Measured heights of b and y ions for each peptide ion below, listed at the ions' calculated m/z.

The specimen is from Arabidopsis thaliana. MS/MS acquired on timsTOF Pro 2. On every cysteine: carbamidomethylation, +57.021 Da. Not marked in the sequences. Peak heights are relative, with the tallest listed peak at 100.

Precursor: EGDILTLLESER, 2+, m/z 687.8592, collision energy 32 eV
302.098 65 b3
391.194 56 y3
415.182 100 b4
520.236 78 y4
528.266 45 b5
629.314 4 b6
633.320 96 y5
746.404 29 y6
847.452 79 y7
960.536 11 y8

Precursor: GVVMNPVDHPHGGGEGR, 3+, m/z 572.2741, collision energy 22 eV
387.206 70 b4
501.249 43 b5
509.726 65 y10(2+)
532.247 36 y6
607.787 100 y12(2+)
664.808 44 y13(2+)
669.306 40 y7
730.328 52 y14(2+)
766.359 46 y8
779.863 59 y15(2+)

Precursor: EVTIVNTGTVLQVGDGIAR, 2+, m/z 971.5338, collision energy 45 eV
330.166 62 b3
416.262 76 y4
443.250 79 b4
588.310 75 y6
687.378 87 y7
757.409 15 b7
814.430 28 b8
815.437 41 y8
928.521 54 y9
1014.547 47 b10
1027.589 58 y10
1127.631 55 b11
1128.637 100 y11
1185.659 62 y12
1286.706 49 y13
1354.758 55 b13
1400.749 8 y14
1499.818 14 y15

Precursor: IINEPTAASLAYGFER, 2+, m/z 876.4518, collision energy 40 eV
227.175 43 b2
341.218 88 b3
470.261 100 b4
508.251 91 y4
567.314 69 b5
671.315 67 y5
742.352 75 y6
810.436 40 b8
855.436 64 y7
897.468 57 b9
942.468 58 y8
1013.505 83 y9
1081.589 65 b11
1084.542 38 y10
1185.590 64 y11
1282.643 52 y12
1411.685 24 y13
1525.728 18 y14

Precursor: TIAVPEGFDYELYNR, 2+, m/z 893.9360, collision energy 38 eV
286.176 100 b3
385.245 58 b4
482.297 80 b5
611.340 56 b6
857.415 49 y6
1119.510 36 y8
1305.575 35 y10
1402.627 52 y11
1501.696 42 y12

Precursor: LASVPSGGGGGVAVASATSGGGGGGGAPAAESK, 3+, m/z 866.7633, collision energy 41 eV
434.225 40 y4
555.314 62 b6
602.314 50 y6
673.352 17 y7
730.373 38 y8
787.394 100 y9
840.421 28 b11
844.416 66 y10
901.437 58 y11
958.459 30 y12
1010.527 24 b13
1015.480 60 y13
1072.502 72 y14
1109.595 26 b14
1114.531 60 y29(2+)
1159.534 76 y15
1260.582 61 y16
1267.664 33 b16

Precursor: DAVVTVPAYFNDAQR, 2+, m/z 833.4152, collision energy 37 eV
286.140 85 b3
385.208 76 b4
486.256 92 b5
750.353 83 y6
913.416 100 y7
1081.506 92 y9
1281.622 8 y11
1380.691 75 y12

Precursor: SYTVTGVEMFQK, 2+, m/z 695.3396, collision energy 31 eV
251.103 84 b2
352.150 63 b3
422.240 34 y3
451.219 47 b4
553.280 60 y4
609.288 57 b6
682.323 51 y5
781.391 45 y6
837.399 41 b8
838.413 100 y7
939.460 42 y8
1038.529 77 y9
1139.577 42 y10

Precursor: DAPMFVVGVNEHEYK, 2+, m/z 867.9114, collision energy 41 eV
284.124 100 b3
310.176 49 y2
415.165 44 b4
562.233 69 b5
576.278 85 y4
661.301 94 b6
760.370 86 b7
817.391 25 b8
819.363 76 y6
918.432 24 y7
975.453 23 y8
1074.521 96 y9
1320.658 75 y11